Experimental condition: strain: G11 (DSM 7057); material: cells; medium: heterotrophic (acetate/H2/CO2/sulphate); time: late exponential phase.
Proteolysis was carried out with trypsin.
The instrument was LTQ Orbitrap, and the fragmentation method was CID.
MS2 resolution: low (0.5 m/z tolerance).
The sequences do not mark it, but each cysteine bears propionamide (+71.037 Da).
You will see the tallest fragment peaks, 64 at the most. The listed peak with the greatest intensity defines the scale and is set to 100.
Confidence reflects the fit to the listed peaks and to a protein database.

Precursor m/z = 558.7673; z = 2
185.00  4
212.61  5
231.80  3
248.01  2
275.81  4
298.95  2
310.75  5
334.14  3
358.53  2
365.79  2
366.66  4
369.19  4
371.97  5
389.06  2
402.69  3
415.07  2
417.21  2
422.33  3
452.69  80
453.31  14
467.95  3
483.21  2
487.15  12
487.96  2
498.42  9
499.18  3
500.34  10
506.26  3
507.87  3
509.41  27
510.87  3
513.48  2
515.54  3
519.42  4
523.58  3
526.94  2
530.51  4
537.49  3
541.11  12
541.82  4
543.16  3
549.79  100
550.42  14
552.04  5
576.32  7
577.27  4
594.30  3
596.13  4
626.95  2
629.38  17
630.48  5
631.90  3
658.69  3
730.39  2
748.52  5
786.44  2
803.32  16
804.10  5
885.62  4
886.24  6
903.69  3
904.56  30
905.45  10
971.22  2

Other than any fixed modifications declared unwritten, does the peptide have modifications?
Negative.

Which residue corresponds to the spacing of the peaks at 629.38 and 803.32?
The gap equals 173.94 and corresponds to cysteine (C) with propionamide, which has a residue mass of 174.05.

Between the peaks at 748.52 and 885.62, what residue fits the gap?
The gap equals 137.10 and corresponds to histidine (H), which has a residue mass of 137.06.

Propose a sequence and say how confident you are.
VLTCMEHGR (99%)

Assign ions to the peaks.
y7(2+) = 452.69, y4 = 498.42, y8-H2O(2+) = 500.34, y8(2+) = 509.41, p-H2O(2+) = 549.79, y5 = 629.38, y5 M+1 = 630.48, b6-H2O = 730.39, b6 = 748.52, y6-NH3 = 786.44, y6 = 803.32, b7 = 885.62, y7 = 904.56, y7 M+1 = 905.45

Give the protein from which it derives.
Adenylyl-sulfate reductase subunit beta (aprB, A0ABQ0E4E0), residues 154 to 162.

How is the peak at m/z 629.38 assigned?
Peak m/z 629.38 -> y5: the last 5 residues (MEHGR), charge 1+.